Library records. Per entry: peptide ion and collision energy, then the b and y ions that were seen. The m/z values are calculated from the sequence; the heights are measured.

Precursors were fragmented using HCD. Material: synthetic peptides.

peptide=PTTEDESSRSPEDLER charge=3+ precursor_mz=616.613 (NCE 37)
175.119 40 [y1]
199.108 21 [b2]
304.162 3 [y2]
417.246 55 [y3]
532.273 13 [y4]
544.770 5 [y9^2]
588.286 22 [y10^2]
652.807 46 [y11^2]
661.315 2 [y5]
710.321 33 [y12^2]
716.297 2 [b13^2]
758.368 19 [y6]
774.842 25 [y13^2]
825.366 89 [y14^2]
845.400 18 [y7]
875.890 100 [y15^2]

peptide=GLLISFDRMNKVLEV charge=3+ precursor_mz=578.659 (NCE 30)
118.086 11 [y1]
171.113 33 [b2]
247.129 7 [y2]
284.197 44 [b3]
360.213 12 [y3]
397.281 4 [b4]
625.832 13 [y10^2]
669.348 100 [y11^2]
725.890 75 [y12^2]
782.432 41 [y13^2]
808.945 10 [b14^2]

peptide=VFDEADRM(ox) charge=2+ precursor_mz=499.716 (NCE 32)
166.053 13 [y1]
247.144 15 [b2]
322.154 11 [y2]
362.171 8 [b3]
417.193 1 [b7^2]
437.181 9 [y3]
450.182 3 [y7^2]
491.214 1 [b4]
508.218 25 [y4]
637.261 35 [y5]
752.288 100 [y6]
833.379 1 [b7]
899.356 30 [y7]

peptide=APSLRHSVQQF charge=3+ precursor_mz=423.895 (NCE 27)
166.086 100 [y1]
169.097 7 [b2]
294.145 4 [y2]
331.690 5 [b6^2]
375.206 24 [b7^2]
424.741 39 [b8^2]
488.770 98 [b9^2]
525.314 3 [b5]
551.294 4 [y9^2]
552.799 41 [b10^2]
599.820 4 [y10^2]
662.373 8 [b6]
749.405 7 [b7]
848.474 23 [b8]
976.532 10 [b9]